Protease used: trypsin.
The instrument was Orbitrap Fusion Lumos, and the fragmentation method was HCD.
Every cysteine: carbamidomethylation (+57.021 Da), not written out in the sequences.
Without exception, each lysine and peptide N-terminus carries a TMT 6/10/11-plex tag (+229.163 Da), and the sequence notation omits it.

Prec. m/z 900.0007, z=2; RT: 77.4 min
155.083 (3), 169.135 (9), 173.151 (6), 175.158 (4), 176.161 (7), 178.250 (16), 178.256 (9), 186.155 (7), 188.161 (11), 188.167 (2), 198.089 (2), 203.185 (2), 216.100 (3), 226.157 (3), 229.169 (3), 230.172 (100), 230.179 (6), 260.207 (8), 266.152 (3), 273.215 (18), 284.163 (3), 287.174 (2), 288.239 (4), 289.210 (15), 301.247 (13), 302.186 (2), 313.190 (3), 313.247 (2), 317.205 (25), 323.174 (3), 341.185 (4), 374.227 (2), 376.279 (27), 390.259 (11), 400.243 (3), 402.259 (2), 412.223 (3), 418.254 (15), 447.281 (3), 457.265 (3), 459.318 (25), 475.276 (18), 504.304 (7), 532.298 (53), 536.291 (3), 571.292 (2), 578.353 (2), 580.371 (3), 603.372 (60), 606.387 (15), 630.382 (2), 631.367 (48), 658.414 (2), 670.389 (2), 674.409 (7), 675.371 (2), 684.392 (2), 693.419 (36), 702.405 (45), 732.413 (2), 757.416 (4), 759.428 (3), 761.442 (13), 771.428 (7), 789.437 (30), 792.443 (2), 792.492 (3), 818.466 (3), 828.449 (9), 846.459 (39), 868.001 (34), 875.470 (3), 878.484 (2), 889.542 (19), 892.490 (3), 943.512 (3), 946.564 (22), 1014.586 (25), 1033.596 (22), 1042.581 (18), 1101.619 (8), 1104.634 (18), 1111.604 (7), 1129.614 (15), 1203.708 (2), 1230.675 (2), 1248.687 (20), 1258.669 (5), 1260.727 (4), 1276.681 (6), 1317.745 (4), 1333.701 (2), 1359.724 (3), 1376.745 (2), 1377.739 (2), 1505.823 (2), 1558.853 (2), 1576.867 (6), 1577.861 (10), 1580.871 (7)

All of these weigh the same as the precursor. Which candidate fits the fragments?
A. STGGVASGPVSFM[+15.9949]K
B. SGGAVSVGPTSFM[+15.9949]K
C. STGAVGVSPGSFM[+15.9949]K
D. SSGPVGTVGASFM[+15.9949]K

Answer: A
The b and y ions that match come to 15 for A, 9 for B, 10 for C and 8 for D.

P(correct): 99%
Annotation: y1 = 376.279, y3 = 670.389, y4 = 757.416, b1 = 317.205, b2 = 418.254, b3 = 475.276, b4 = 532.298, b5 = 631.367, b6 = 702.405, b7 = 789.437, b8 = 846.459, b9 = 943.512, b10 = 1042.581, b11 = 1129.614, b12 = 1276.681, y2-CH4SO = 459.318, y3-CH4SO = 606.387, y4-CH4SO = 693.419, y5-CH4SO = 792.492, y6-CH4SO = 889.542, y7-CH4SO = 946.564, y8-CH4SO = 1033.596, y9-CH4SO = 1104.634, y10-CH4SO = 1203.708, y11-CH4SO = 1260.727, y12-CH4SO = 1317.745, b2-H2O = 400.243, b3-H2O = 457.265, b6-H2O = 684.392, b7-H2O = 771.428, b8-H2O = 828.449, b11-H2O = 1111.604, b12-H2O = 1258.669, b13-CH4SO = 1359.724, a1 = 289.210, a2 = 390.259, a3 = 447.281, a4 = 504.304, a5 = 603.372, a6 = 674.409, a7 = 761.442, a8 = 818.466, a10 = 1014.586, a11 = 1101.619, a12 = 1248.687, parent-CH4SO²⁺ = 868.001, int(TGG-H2O) = 198.089, int(TGG) = 216.100, int(PVS-H2O) = 266.152, int(PVS) = 284.163, int(SGPV) = 341.185, whole tag = 230.172